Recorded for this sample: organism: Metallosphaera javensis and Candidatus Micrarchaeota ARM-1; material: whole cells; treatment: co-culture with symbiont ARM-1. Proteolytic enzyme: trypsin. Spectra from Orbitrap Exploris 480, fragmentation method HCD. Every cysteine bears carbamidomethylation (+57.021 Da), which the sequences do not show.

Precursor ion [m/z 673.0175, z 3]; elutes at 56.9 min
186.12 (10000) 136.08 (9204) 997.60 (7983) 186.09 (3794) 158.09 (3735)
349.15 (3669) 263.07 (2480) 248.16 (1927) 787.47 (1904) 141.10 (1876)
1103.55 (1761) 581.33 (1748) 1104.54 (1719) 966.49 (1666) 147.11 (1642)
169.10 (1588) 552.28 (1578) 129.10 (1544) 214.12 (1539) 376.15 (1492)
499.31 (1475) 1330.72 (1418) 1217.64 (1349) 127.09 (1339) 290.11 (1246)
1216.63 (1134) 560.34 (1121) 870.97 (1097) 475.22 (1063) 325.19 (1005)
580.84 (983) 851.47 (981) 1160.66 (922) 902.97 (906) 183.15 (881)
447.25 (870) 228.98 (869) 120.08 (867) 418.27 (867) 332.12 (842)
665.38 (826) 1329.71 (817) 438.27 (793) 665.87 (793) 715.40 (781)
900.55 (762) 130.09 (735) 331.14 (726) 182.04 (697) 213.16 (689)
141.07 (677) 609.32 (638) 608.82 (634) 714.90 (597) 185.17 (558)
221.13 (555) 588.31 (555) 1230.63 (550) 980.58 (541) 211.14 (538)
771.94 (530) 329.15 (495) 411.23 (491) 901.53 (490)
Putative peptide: NVDM[+15.9949]LVILHDNGVYGLTK
Match probability: 99%
Mods: oxidation on M4
Chemical formula: C89H145N23O28S
Bonds covered: 12 of 17
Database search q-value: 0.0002
Order not shown by the fragments: N1-V2, M4-L5, N11-V13, G15-L16
Assignments: 147.11 (y1); 248.16 (y2); 418.27 (y4); 581.33 (y5); 851.47 (y8); 966.49 (y9); 1103.55 (y10); 552.28 (y10²⁺); 1216.63 (y11); 608.82 (y11²⁺); 1329.71 (y12); 714.90 (y13²⁺); 214.12 (b2); 329.15 (b3); 129.10 (y1-H2O); 130.09 (y1-NH3); 186.12 (a2); 376.15 (int(DM[+15.9949]L)); 475.22 (int(VDM[+15.9949]L)); 136.08 (Imm-Y); 715.40 (y13²⁺ isotope); 1217.64 (y11 isotope)